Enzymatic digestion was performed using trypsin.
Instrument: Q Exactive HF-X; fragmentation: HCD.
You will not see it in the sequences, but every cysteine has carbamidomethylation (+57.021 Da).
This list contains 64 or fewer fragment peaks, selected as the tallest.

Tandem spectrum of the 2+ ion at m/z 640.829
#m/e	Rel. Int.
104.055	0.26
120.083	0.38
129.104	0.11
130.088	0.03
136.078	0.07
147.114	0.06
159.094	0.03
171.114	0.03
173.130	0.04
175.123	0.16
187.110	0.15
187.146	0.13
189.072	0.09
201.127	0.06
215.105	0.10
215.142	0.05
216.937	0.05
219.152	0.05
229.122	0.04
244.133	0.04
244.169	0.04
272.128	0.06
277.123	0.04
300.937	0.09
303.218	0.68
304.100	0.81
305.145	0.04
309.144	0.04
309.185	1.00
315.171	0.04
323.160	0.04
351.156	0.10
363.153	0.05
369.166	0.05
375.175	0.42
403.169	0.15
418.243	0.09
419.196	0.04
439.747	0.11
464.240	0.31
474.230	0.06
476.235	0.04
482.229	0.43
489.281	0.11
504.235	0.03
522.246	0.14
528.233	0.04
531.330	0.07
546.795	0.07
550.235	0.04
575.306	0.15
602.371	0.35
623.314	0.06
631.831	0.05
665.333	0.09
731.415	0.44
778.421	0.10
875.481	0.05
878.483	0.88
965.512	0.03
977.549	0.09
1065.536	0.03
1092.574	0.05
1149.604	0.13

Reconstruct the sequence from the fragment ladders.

The neutral mass of the precursor (m/z 640.829, 2+) is 1279.643 Da.

Reading from the C-terminal end, the y series starts at water plus a proton (19.018):
y1 175.123: +156.105 = R
y2 303.218: +128.095 = K
y3 418.243: +115.025 = D
y4 531.330: +113.087 = L/I
y5 602.371: +71.041 = A
y6 731.415: +129.044 = E
y7 878.483: +147.068 = F
y8 977.549: +99.066 = V
y9 1092.574: +115.025 = D
y10 1149.604: +57.030 = G
Delta (MH+ - last y): 131.05 = M

b ions read from the N-terminal end; the starting point is a proton (1.007):
b2 189.072: +188.065 = perhaps G + M, or S + T (order unknown)
b3 304.100: +115.028 = D
b4 403.169: +99.069 = V
b5 550.235: +147.066 = F

The match is MGDVFEALDKR (calculated mass 1279.623 Da). Telling L from I takes more than these masses.

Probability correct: 0.99
Labelled peaks: {"878.483": "y7", "304.100": "b3", "303.218": "y2", "731.415": "y6", "375.175": "a4", "120.083": "immonium F", "602.371": "y5", "104.055": "immonium M", "175.123": "y1", "575.306": "y10^2", "187.110": "DV-CO internal", "403.169": "b4", "522.246": "a5", "1149.604": "y10", "489.281": "y8^2", "439.747": "y7^2", "215.105": "DV internal", "418.243": "y3", "977.549": "y8", "189.072": "b2", "531.330": "y4", "546.795": "y9^2", "272.128": "GDV internal", "201.127": "LD-CO internal", "1092.574": "y9", "229.122": "LD internal", "244.133": "DK internal", "419.196": "GDVF internal", "277.123": "FE internal", "550.235": "b5"}